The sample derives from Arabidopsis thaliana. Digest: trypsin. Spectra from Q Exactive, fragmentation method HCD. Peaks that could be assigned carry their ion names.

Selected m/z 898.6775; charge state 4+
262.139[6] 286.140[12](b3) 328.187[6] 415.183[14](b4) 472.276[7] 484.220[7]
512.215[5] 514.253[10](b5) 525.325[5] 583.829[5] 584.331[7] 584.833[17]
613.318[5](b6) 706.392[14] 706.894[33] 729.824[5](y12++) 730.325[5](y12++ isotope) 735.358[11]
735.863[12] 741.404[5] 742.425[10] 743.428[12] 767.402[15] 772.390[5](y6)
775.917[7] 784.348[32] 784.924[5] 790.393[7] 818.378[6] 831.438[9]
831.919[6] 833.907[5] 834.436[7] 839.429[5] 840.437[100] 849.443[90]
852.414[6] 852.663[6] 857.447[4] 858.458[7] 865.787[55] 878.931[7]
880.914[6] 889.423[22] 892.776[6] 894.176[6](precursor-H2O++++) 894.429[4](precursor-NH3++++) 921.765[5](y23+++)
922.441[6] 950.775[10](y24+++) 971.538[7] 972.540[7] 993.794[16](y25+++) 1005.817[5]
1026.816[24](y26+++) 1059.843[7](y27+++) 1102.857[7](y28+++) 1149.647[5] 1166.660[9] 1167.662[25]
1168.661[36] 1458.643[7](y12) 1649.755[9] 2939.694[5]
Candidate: GEVEVVESEGEDHVFHLLKPEC[+57.0215]DNAIEVM[+15.9949]HK
Estimated probability: 90%
Chemical formula: C154H239N41O54S2
Calculated mass: 3590.6657 Da
Precursor mass error: +4.2 ppm
Explained intensity: 17%
Cleavages seen: 8 of 30
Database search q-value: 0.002